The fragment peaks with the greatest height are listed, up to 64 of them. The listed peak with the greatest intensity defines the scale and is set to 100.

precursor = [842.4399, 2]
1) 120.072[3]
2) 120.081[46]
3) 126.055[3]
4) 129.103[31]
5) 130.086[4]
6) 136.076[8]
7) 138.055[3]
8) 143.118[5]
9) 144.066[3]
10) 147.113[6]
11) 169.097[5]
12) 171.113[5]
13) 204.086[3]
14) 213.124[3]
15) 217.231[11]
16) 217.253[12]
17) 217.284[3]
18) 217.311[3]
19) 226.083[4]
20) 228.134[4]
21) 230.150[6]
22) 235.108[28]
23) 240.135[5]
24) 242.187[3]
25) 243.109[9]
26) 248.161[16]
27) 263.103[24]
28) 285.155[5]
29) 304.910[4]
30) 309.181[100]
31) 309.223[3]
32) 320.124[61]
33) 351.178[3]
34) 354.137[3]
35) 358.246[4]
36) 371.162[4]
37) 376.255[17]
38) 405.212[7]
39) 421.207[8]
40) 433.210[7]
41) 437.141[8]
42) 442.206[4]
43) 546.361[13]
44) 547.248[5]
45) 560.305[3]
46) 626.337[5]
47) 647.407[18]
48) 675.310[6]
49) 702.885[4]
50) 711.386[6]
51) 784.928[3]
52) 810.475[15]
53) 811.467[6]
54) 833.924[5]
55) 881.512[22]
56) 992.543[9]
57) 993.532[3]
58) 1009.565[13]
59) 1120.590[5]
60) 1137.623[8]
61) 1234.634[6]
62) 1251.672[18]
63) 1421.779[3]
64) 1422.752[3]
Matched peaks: F immonium 120.081; y1-H2O 129.103; y1-NH3 130.086; Y immonium 136.076; internal GL-CO 143.118; y1 147.113; internal GL 171.113; internal LN 228.134; y2-H2O 230.150; a2 235.108; internal IK 242.187; internal NQ 243.109; y2 248.161; b2 263.103; internal GLN 285.155; b3 320.124; y3-H2O 358.246; y3 376.255; a4 405.212; b4 433.210; internal NQQA 442.206; y5 546.361; b5 547.248; y10-H2O 2+ 560.305; y11 2+ 626.337; y6 647.407; b6 675.310; y13-NH3 2+ 702.885; y13 2+ 711.386; y14 2+ 784.928; y7 810.475; precursor-NH3 2+ 833.924; y8 881.512; y9-NH3 992.543; y9 1009.565; y10-NH3 1120.590; y10 1137.623; y11-NH3 1234.634; y11 1251.672; y13 1421.779
Top hit: DFGLNQQAYTGIKTK 99%
PTMs: none; Chemical formula: C75H118N20O24; Theoretical neutral mass: 1682.8628 Da; Bond coverage: 13 of 14; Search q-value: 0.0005; Organism: Hermetia illucens; Neutral mass: 1682.865 Da; Residues whose order the peaks leave open: G11-I12

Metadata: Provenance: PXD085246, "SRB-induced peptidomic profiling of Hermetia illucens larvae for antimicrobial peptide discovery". The sample was sourced from Hermetia illucens. The peptides were measured without protease digestion. MS2 spectra: HCD, acquired on Q Exactive HF-X.